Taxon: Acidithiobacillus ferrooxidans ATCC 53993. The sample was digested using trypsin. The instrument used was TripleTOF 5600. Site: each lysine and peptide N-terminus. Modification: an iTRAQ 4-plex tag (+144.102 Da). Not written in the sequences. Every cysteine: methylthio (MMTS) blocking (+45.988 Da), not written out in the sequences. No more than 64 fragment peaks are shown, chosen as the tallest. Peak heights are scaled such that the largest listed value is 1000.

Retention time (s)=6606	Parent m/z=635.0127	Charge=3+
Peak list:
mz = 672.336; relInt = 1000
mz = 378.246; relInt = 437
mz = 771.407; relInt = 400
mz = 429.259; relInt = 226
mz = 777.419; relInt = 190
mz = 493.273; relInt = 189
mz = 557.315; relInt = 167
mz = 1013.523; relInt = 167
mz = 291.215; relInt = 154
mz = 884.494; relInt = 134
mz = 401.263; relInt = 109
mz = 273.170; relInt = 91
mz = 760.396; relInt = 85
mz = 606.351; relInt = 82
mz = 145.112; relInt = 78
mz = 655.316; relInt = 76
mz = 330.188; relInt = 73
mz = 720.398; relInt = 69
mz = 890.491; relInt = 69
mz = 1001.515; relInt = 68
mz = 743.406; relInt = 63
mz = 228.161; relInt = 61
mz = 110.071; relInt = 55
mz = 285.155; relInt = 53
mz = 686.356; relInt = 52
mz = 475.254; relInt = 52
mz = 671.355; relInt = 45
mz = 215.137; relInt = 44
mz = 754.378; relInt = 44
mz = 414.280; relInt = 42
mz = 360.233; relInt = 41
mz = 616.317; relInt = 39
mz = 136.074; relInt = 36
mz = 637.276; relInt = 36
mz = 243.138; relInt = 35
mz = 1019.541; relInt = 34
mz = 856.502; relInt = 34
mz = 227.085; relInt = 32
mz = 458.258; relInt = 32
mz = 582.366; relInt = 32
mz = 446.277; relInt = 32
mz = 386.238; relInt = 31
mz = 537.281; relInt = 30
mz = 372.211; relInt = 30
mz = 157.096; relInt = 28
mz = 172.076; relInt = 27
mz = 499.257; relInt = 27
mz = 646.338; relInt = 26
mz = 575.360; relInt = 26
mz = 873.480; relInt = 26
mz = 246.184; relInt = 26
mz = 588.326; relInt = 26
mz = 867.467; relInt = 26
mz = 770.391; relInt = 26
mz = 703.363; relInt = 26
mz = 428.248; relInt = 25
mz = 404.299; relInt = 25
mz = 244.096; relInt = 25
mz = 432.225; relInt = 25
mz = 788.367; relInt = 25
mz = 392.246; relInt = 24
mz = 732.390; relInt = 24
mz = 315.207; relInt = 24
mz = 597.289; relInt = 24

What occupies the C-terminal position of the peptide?
Lysine, symbol K.

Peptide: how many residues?
Residue count: 15.

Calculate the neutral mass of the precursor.
Neutral mass = 3 × (m/z − 1.00728) = 1902.016 Da.

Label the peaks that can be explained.
- 157.096: GV internal
- 273.170: b(1)
- 285.155: GVQ internal
- 291.215: y(1)
- 330.188: b(2)
- 360.233: y(2)-H2O
- 378.246: y(2)
- 401.263: a(3)
- 429.259: b(3)
- 493.273: y(3)
- 557.315: b(4)
- 606.351: y(4)
- 655.316: b(5)-NH3
- 672.336: b(5)
- 703.363: y(5)-NH3
- 720.398: y(5)
- 754.378: b(6)-NH3
- 760.396: y(6)-NH3
- 771.407: b(6)
- 777.419: y(6)
- 856.502: a(7)
- 867.467: b(7)-NH3
- 873.480: y(7)-NH3
- 884.494: b(7)
- 890.491: y(7)
- 1013.523: b(8)
- 1019.541: y(8)

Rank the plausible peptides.
QGVQDVLELGNLDSK - 0.99

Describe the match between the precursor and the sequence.
Calc. m/z 635.0173, error -7.3 ppm.

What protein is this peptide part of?
GDP-mannose 4,6-dehydratase (gmd, A0A2W1KM14), residues 203 to 217.

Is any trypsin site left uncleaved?
There are none.

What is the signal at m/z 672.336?
Assignment for m/z 672.336: b(5), i.e. the first 5 residues (QGVQD), charge 1+.